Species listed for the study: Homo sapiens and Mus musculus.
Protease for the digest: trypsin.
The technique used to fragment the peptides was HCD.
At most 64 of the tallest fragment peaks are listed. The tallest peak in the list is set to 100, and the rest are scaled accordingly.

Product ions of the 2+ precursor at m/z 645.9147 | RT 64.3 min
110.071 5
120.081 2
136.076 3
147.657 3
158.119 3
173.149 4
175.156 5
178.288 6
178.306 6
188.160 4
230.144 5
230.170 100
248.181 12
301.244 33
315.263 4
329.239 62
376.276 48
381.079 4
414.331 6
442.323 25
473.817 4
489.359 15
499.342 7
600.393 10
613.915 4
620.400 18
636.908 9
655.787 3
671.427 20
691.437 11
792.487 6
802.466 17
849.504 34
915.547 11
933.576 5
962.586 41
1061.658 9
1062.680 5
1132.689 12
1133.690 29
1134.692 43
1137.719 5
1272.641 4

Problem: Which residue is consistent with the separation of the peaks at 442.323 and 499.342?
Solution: The gap is 57.019, which matches glycine (G), residue mass 57.021.

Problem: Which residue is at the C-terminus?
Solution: Lysine [K].

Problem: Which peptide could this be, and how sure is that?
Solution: {"[TMT6plex]-VIGTAMIK[TMT6plex]": 0.99}

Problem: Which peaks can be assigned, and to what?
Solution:
ion	m/z
whole tag	230.170
a(1)	301.244
b(1)	329.239
y(1)	376.276
a(2)	414.331
b(2)	442.323
y(2)	489.359
b(3)	499.342
b(4)	600.393
y(3)	620.400
prec-H2O²⁺	636.908
b(5)	671.427
y(4)	691.437
y(5)	792.487
b(6)	802.466
y(6)	849.504
b(7)	915.547
y(7)	962.586

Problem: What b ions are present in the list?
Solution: b1, b2, b3, b4, b5, b6 and b7.

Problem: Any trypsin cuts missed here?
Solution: None.

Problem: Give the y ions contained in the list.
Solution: y1, y2, y3, y4, y5, y6 and y7.

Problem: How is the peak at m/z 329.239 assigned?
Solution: The peak at m/z 329.239 is assigned to b(1), which represents the first residue (V), charge 1+.